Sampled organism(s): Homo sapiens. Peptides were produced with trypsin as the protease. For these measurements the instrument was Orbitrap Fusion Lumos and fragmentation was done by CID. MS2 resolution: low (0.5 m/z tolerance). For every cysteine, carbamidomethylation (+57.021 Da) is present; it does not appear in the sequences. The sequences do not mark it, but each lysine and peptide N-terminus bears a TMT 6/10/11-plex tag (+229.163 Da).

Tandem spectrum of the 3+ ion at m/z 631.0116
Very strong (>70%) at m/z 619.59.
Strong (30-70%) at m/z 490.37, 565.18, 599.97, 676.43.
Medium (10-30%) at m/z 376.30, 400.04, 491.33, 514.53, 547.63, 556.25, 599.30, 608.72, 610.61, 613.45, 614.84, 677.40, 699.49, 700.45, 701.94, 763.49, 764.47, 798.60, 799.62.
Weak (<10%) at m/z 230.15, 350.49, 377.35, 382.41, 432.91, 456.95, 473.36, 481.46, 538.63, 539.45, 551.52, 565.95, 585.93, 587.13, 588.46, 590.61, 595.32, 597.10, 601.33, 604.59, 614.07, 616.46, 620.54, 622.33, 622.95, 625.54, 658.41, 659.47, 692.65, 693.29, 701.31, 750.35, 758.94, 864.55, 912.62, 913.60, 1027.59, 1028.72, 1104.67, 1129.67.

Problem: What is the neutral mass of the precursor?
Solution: 1890.013 Da, obtained as 3 × (m/z − 1.00728).

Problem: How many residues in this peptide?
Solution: The peptide is 14 residues long.

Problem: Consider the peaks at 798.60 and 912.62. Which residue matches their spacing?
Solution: Taking the difference yields 114.02, in agreement with asparagine (N), residue mass 114.04.

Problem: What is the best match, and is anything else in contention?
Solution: {"AVEAVVNDTSGENK": "confident, 99%"}

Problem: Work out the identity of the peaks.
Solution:
376.30 y1
377.35 y1 M+1
400.04 b6(2+)
432.91 y6(2+)
456.95 b7(2+)
473.36 y2-NH3
490.37 y2
491.33 y2 M+1
514.53 b8(2+)
547.63 y8(2+)
565.18 b9(2+)
597.10 y9(2+)
599.30 b10-H2O(2+)
601.33 y3-H2O
608.72 b10(2+)
619.59 y3
620.54 y3 M+1
658.41 y4-H2O
659.47 y4-NH3
676.43 y4
677.40 y4 M+1
692.65 b12-H2O(2+)
699.49 b5
763.49 y5
798.60 b6
864.55 y6
912.62 b7
1027.59 b8

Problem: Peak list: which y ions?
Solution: y1, y2, y3, y4, y5, y6, y8 and y9.

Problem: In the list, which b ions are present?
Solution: b5, b6, b7, b8, b9 and b10.